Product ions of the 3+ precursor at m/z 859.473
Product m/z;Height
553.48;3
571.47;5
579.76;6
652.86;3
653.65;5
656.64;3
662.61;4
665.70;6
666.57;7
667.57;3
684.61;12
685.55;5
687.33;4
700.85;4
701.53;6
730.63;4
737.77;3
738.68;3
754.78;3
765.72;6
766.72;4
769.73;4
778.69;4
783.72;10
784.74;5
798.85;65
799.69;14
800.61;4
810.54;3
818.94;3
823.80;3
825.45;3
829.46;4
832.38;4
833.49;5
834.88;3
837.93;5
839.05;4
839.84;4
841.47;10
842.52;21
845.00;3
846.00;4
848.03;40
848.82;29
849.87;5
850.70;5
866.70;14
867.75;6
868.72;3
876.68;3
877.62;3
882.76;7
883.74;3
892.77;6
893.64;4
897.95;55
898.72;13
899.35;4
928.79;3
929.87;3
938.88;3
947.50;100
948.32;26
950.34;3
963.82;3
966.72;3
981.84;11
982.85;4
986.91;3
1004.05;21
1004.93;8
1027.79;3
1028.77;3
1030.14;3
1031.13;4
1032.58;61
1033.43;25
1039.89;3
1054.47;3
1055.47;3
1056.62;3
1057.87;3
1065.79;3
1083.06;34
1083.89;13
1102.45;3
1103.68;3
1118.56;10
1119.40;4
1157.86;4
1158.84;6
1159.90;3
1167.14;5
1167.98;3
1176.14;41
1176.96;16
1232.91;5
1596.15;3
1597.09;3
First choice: LLDATGIVVVPGSGFGQVPGTWHIR
Certainty: high, 90%
PTMs: none
Chemical formula: C119H186N32O32
Theoretical neutral mass: 2575.3911 Da
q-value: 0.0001
Measured neutral mass: 2575.397 Da
What each peak is: 866.70 y7+; 798.85 y15++; 848.03 y16++; 897.95 y17++; 947.50 y18++; 1083.06 y21++; 1118.56 y22++; 571.47 b6+; 684.61 b7+; 783.72 b8+; 882.76 b9+; 981.84 b10+; 553.48 b6-H2O+; 666.57 b7-H2O+; 963.82 b10-H2O+; 667.57 b7-H2O+ M+1; 685.55 b7+ M+1; 784.74 b8+ M+1; 867.75 y7+ M+1; 883.74 b9+ M+1; 982.85 b10+ M+1

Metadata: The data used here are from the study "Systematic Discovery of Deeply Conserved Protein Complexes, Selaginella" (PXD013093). The sample was sourced from Selaginella moellendorffii. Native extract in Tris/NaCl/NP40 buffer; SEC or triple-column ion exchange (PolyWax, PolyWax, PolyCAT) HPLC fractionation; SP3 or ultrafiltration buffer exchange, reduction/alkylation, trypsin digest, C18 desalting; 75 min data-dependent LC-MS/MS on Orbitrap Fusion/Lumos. Recorded for this sample: run type: fraction series; material: green tissue; extract: native protein extract, size exclusion chromatography; fraction: SEC fraction 20. Digestion protease: trypsin. Spectrometer: Orbitrap Fusion Lumos. Expect fragment mass errors of up to 0.5 m/z.